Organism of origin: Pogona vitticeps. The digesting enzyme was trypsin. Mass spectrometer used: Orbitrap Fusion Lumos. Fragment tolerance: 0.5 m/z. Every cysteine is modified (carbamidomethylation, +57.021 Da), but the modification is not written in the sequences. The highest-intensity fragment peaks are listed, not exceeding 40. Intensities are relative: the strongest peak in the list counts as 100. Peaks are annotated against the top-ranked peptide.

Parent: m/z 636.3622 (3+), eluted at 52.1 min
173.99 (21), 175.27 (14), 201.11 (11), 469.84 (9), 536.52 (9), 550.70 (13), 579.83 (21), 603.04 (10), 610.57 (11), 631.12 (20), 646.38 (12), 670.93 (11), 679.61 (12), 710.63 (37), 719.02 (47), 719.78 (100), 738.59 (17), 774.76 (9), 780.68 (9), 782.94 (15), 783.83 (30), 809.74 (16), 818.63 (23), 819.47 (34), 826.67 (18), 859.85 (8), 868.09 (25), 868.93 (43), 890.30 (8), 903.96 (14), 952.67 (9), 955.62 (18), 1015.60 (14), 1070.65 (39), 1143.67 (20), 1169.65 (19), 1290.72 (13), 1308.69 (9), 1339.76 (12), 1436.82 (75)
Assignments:
826.67: y6
955.62: y7
1070.65: y8
1169.65: y9
1436.82: y12
719.02: y12^2+
782.94: y13^2+
818.63: y14^2+
868.09: y15^2+
903.96: y16^2+
603.04: y16^3+
738.59: b8
952.67: b10
809.74: y14-18^2+
679.61: b13^2+ or y5
1339.76: y11 or b13-18
Putative peptide: TAVAKPGLVDEFEKKFK [very high, 99%]
Mods: none
Molecular formula: C89H143N21O25
Theoretical neutral mass: 1906.0564 Da
Error: +4.4 ppm
Explained intensity: 43%
Protein match: ATP synthase subunit d, mitochondrial (ATP5PD, A0A6J0UPL3)
Residues: 59-75
Protein's organism: Pogona vitticeps
Measured neutral mass: 1906.065 Da
Order not fixed by the main ion series: P6-L8, F12-K17